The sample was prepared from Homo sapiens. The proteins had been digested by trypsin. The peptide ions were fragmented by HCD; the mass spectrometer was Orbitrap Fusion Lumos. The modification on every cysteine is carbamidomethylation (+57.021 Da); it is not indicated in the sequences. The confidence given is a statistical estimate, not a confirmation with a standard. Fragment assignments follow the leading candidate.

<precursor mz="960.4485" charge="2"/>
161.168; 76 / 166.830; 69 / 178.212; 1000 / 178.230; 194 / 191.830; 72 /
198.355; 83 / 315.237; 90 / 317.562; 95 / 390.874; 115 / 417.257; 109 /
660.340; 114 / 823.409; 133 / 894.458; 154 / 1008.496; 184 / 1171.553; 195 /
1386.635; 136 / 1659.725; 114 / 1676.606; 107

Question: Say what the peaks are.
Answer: y2+ 417.26, y4+ 660.34, y5+ 823.41, y6+ 894.46, y7+ 1008.50, y8+ 1171.55, y10+ 1386.64, y13+ 1659.73

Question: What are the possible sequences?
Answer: {"IFGTDSQYNAYNEK[GG]R": "confident, 99%"}

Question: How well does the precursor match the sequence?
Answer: Compared with the calculated m/z (960.4478), the error amounts to +0.8 ppm.

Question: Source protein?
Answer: Methylsterol monooxygenase 1 (MSMO1, Q15800), residues 271 to 285.

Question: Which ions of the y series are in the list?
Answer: y2, y4, y5, y6, y7, y8, y10 and y13.